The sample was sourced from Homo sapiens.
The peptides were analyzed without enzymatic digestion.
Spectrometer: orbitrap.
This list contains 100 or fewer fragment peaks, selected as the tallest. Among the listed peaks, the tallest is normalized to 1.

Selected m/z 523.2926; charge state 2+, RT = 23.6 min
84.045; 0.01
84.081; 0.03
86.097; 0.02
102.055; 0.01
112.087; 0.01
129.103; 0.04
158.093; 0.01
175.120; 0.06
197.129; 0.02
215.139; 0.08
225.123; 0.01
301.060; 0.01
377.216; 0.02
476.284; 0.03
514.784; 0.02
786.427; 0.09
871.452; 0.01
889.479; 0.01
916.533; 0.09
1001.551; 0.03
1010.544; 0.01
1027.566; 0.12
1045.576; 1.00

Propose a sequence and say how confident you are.
EIGNRVTTR
Estimated probability: 0.99

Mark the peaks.
84.045 is immonium E-H2O, 86.097 is immonium L/I, 102.055 is a1, 112.087 is immonium R-NH3, 158.093 is y1-NH3, 175.120 is y1, 215.139 is a2, 225.123 is b2-H2O, 377.216 is y3, 476.284 is y4, 514.784 is parent-NH3++, 786.427 is y7-NH3, 916.533 is y8, 1045.576 is parent

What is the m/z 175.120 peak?
What appears at m/z 175.120 is y1, namely the last residue (R), charge 1+.

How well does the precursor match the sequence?
The m/z should be 523.2911 in theory, so the error is +2.9 ppm.